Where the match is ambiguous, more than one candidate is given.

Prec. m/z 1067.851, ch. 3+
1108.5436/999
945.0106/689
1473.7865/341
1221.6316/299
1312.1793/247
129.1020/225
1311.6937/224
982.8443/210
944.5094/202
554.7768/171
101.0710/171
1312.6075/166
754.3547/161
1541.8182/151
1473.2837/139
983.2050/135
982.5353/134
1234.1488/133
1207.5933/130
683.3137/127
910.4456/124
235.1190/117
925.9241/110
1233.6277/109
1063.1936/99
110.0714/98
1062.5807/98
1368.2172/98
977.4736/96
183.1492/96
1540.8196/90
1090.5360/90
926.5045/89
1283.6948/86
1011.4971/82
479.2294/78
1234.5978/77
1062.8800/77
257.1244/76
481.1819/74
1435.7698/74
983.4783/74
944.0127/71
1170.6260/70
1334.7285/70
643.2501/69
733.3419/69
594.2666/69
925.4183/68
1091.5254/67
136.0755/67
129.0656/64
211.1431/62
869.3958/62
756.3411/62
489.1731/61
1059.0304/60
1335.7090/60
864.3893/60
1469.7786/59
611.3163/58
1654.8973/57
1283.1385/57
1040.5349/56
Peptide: IMKFGDADVMVC(+71.04)GGAEATILPTGVAGFSNMK
Confidence: 35%
Measured neutral mass: 3200.531 Da
Ions assigned:
  479.2294 y4+
  683.3137 y6+
  754.3547 y7+
  910.4456 y9+
  1011.4971 y10+
  1108.5436 y11+
  554.7768 y11++
  1221.6316 y12+
  611.3163 y12++
  1334.7285 y13+
  1435.7698 y14+
  977.4736 b9+
  1207.5933 b11+
  129.1020 y1-H2O+
  1090.5360 y11-H2O+
  1091.5254 y11-NH3+
  925.4183 b18-H2O++
  925.9241 b18-NH3++

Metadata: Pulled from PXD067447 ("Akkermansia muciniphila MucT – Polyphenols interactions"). The sample originates from Akkermansia muciniphila ATCC BAA-835. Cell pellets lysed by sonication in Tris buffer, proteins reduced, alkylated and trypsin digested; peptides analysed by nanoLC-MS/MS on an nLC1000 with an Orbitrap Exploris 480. Sample details: strain: MucT (ATCC BAA-835); material: cells; medium: basal medium; treatment: vehicle control; time: 21 h. Digest: trypsin. Tandem mass spectra were obtained on Orbitrap Exploris 480 by means of HCD fragmentation.